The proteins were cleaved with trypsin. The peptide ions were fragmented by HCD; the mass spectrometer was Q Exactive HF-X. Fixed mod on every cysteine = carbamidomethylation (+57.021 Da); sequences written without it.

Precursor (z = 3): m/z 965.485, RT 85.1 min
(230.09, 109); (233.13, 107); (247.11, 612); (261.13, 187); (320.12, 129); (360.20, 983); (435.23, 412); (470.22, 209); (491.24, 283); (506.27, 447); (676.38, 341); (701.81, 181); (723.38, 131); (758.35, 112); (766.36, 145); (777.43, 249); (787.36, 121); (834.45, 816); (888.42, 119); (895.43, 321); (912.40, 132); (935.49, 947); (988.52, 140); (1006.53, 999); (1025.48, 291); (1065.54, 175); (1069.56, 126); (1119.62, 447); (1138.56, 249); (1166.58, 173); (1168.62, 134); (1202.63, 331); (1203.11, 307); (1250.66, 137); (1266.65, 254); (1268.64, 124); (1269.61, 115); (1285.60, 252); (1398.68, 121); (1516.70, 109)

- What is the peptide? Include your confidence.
  - VM[Oxidation]LMPEDKPETDLIM[Oxidation]IATGTGIAPYR 98%

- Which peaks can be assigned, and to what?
  int(M[Oxidation]L-CO) 233.13; b2 247.11; int(M[Oxidation]L) 261.13; b3 360.20; y3 435.23; int(PEDK) 470.22; b4 491.24; y4 506.27; y6 676.38; b12++ 701.81; b13++ 758.35; y7 777.43; y8 834.45; b15++ 888.42; y9 935.49; y10-H2O 988.52; y10 1006.53; y11 1119.62; y12 1266.65

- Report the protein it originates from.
  ferredoxin--NADP(+) reductase (Esi_0112_0005, D8LCX8), residues 224 to 249.

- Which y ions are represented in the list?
  y3, y4, y6, y7, y8, y9, y10, y11 and y12.